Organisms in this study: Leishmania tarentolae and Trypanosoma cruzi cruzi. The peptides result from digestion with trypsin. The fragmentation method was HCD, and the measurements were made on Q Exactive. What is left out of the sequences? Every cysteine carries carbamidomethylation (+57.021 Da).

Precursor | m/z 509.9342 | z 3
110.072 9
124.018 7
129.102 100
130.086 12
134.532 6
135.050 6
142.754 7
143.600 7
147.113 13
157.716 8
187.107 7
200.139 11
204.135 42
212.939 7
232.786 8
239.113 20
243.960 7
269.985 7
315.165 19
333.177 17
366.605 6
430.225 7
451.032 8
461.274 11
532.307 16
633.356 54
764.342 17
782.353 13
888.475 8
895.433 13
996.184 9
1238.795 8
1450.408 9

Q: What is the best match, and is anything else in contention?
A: THRNEGSLTAKEGK - 99%

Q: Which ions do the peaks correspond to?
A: y1 = 147.113, y2 = 204.135, y3 = 333.177, y4 = 461.274, y5 = 532.307, y6 = 633.356, b2 = 239.113, b7 = 782.353, b8 = 895.433, y1-H2O = 129.102, y1-NH3 = 130.086, y2-NH3 = 187.107, y3-H2O = 315.165, b7-H2O = 764.342, internal-AK = 200.139, Imm-H = 110.072

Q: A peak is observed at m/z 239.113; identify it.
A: Ion b2 is the peak at m/z 239.113: the first 2 residues (TH), charge 1+.

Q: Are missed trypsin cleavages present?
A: Yes: after R3 and K11 (2 in all).

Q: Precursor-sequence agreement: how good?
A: Compared with the calculated m/z (509.9340), the error amounts to +0.4 ppm.

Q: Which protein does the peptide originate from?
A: Pentacotripeptide-repeat region of PRORP domain-containing protein (LtaPh_2904451, A0A640KL19, Leishmania tarentolae), residues 551 to 564.